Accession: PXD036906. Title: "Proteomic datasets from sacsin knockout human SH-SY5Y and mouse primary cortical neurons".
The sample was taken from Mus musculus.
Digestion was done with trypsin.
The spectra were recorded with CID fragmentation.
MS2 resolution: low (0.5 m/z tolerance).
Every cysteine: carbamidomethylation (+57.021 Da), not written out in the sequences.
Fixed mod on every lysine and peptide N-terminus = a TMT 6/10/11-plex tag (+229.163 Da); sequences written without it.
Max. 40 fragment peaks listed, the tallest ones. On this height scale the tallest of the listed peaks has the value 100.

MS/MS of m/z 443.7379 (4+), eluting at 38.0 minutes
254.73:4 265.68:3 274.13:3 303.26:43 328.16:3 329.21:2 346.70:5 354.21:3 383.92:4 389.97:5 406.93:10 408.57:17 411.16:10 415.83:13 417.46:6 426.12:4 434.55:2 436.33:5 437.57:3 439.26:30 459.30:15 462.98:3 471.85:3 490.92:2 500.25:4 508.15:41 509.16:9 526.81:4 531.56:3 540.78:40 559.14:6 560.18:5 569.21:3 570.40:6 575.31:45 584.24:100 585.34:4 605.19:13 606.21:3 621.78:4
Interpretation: RLESDSYSPPHVR
P(correct): 0.99
Cleavages seen: 7 of 12; Organism: Mus musculus; Precursor neutral mass: 1770.922 Da; Order not fixed by the main ion series: R1-D5, V12-R13
Peak assignments:
| m/z | ion |
|---|---|
| 274.13 | y2 |
| 303.26 | y5(2+) |
| 411.16 | y3 |
| 415.83 | b5(2+) |
| 439.26 | precursor-H2O(4+) |
| 459.30 | b6(2+) |
| 508.15 | y4 |
| 509.16 | y4 13C |
| 540.78 | b7(2+) |
| 575.31 | b8-H2O(2+) |
| 584.24 | b8(2+) |
| 605.19 | y5 |
| 606.21 | y5 13C |